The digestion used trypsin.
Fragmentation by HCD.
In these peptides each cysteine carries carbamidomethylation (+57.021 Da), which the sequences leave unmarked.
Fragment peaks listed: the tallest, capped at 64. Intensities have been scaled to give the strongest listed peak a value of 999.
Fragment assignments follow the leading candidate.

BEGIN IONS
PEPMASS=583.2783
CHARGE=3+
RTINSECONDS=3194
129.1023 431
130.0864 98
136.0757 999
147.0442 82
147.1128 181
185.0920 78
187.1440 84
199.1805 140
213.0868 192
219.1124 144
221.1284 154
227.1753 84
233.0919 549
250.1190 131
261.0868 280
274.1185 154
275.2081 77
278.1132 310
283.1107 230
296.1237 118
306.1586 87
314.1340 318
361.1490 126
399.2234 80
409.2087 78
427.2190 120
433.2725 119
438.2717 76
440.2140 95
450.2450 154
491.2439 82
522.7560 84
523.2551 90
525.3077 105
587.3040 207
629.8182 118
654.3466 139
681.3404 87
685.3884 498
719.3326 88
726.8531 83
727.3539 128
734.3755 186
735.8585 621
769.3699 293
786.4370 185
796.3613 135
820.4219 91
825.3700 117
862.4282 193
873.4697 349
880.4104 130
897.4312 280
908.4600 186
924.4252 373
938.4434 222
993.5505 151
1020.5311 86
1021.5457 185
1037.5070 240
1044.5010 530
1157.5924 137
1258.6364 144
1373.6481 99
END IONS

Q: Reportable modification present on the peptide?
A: No modification to report.

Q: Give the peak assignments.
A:
y1 +K 147.1128
y2 +K 275.2081
y3 +Y 438.2717
y4 +S 525.3077
y5 +E 654.3466
y6 +D 769.3699
y7 +Q 897.4312
y8 +F 1044.5010
y8^2 522.7560
y9 +L 1157.5924
y10 +T 1258.6364
y10^2 629.8182
y11 +D 1373.6481
y12^2 +P 735.8585
b2 +YN 278.1132
y1-18 129.1023
y1-17 130.0864
y7-17 880.4104
y7-18^2 440.2140
y12-18^2 726.8531
y12-17^2 727.3539
b2-17 261.0868
a2 250.1190
internal-PD-28 185.0920
internal-PD 213.0868
internal-PDT-18 296.1237
internal-PDT 314.1340
internal-PDTL 427.2190
imm Y 136.0757
y8^2+i 523.2551

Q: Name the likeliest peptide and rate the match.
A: YNPDTLFQDESYKK (0.99)